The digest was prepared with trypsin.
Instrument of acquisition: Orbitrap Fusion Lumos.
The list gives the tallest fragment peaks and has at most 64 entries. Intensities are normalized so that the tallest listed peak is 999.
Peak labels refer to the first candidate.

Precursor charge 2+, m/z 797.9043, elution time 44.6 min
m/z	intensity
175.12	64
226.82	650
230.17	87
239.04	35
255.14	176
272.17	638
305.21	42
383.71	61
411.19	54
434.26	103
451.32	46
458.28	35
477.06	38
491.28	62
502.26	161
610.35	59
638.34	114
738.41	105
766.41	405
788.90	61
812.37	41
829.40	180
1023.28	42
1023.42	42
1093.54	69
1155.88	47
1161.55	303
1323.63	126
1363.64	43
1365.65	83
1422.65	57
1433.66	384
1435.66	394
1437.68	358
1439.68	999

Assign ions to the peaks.
y1 at 175.12; y2-17 at 255.14; y2 at 272.17; tag ion at 305.21; b1 at 434.26; b2 at 491.28; y4 at 502.26; a3 at 610.35; b3 at 638.34; a4 at 738.41; b4 at 766.41; precursor-18^2+ at 788.90; y7-17 at 812.37; y7 at 829.40; b7 at 1093.54; y10 at 1161.55; b9 at 1323.63

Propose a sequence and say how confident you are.
(+304.21)-EGFQPTETQ(+0.98)PR (0.98)